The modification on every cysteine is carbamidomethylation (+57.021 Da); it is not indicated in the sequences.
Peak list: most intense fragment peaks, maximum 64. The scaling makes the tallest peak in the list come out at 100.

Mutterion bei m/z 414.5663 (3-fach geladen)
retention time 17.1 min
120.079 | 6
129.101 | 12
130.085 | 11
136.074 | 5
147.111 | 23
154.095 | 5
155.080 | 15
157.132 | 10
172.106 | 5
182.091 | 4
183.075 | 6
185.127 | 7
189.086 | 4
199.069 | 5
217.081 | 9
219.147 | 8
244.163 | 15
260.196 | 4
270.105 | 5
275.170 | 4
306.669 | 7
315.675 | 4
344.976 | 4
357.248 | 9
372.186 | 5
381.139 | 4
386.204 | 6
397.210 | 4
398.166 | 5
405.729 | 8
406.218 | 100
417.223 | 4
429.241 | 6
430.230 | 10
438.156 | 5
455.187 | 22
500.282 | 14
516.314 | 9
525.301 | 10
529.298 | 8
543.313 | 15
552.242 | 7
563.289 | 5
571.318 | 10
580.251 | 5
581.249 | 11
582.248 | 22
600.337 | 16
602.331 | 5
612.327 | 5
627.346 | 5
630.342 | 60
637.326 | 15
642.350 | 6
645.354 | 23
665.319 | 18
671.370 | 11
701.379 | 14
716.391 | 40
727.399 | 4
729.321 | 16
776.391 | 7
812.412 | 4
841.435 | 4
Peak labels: 129.101 is y1-H2O; 130.085 is y1-NH3; 147.111 is y1; 244.163 is y2; 429.241 is b5; 430.230 is y4; 500.282 is b6; 529.298 is y5; 571.318 is b7; 600.337 is y6; 642.350 is b8; 671.370 is y7
Call: KASAAAAAAVDAPK (0.99)
Mods: none
Elemental formula: C53H92N16O18
Precursor mass error: -0.4 ppm
Matched intensity: 19%
Taxon: Drosophila melanogaster
Order not fixed by the main ion series: K1-A5, D11-A12

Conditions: The material is from Drosophila melanogaster. Recorded for this sample: strain: S2 cells; material: nuclear extract; extract: immunoprecipitation eluate. Peptides were produced with trypsin as the protease. The instrument was Orbitrap Fusion Lumos.